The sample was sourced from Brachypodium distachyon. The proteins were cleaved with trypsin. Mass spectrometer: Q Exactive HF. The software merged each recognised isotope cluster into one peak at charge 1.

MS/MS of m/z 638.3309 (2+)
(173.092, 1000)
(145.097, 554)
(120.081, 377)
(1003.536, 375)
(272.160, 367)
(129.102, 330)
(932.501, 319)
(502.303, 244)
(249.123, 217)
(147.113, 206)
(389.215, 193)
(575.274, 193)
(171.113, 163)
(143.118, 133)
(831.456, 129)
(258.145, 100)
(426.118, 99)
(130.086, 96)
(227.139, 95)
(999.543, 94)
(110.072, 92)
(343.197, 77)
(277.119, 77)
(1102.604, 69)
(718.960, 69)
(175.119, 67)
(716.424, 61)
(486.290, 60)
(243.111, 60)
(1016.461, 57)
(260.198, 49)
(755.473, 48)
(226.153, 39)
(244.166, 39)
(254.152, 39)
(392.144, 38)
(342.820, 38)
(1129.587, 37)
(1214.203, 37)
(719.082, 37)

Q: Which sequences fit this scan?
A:
* FEDEIRPELK [99%]

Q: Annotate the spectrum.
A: y1 at 147.113, y2 at 260.198, y4 at 486.290, y6 at 755.473, y8 at 999.543, b2 at 277.119, b3 at 392.144, b8 at 1016.461, y1-H2O at 129.102, y1-NH3 at 130.086, a2 at 249.123, Imm-F at 120.081

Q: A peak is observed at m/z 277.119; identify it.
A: The peak at m/z 277.119 belongs to b2, i.e. the first 2 residues (FE), charge 1+.

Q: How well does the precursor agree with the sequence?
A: Computed m/z 638.3326, giving -2.7 ppm error.

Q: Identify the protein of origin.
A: Peptidyl-prolyl cis-trans isomerase (LOC100828616, I1I9H8), residues 76 to 85.

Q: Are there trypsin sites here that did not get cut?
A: None were missed.